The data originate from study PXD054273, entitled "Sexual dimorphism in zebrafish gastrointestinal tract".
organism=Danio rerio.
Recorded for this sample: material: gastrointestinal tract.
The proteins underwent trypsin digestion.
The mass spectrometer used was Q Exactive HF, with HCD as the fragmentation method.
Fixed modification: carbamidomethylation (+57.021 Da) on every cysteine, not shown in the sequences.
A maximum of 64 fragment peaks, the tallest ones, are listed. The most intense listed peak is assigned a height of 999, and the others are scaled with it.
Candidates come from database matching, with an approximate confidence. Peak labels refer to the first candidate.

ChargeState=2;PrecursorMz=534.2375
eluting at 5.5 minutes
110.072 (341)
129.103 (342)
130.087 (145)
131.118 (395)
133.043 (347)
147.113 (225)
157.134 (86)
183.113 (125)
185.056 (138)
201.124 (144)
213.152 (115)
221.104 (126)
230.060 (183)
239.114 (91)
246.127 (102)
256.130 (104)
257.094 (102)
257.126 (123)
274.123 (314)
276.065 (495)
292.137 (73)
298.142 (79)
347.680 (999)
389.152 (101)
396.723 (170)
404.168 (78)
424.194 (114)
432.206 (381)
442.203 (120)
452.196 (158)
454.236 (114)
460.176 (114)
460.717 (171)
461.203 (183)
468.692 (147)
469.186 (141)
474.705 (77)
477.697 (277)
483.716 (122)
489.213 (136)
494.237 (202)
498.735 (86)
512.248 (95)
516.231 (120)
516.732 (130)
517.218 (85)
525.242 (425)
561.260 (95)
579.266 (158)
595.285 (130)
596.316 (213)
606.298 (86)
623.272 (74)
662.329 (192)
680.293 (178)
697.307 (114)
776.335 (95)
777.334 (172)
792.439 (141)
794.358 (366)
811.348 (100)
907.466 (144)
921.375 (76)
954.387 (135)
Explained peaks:
525.242 → precursor-H2O++
794.358 → y7
133.043 → imm(C(cam))
110.072 → imm(H)
274.123 → b2
477.697 → y8++
680.293 → b6-NH3
777.334 → y7-NH3
579.266 → y5
468.692 → y8-H2O++
469.186 → y8-NH3++
489.213 → b4
954.387 → y8
257.126 → y2
442.203 → y4
697.307 → b6
424.194 → y4-H2O
246.127 → a2
811.348 → b7
561.260 → y5-H2O
776.335 → y7-H2O
239.114 → y2-H2O
474.705 → b8++
Match: LCNTHANHT (confidence 99%)
PTMs: only the fixed ones; Formula: C42H66N16O15S; Calculated mass: 1066.4614 Da; Error: -0.9 ppm; Explained intensity: 37%; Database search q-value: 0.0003; Species: Danio rerio; Observed mass: 1066.460 Da; Residues whose order the peaks leave open: N3-T4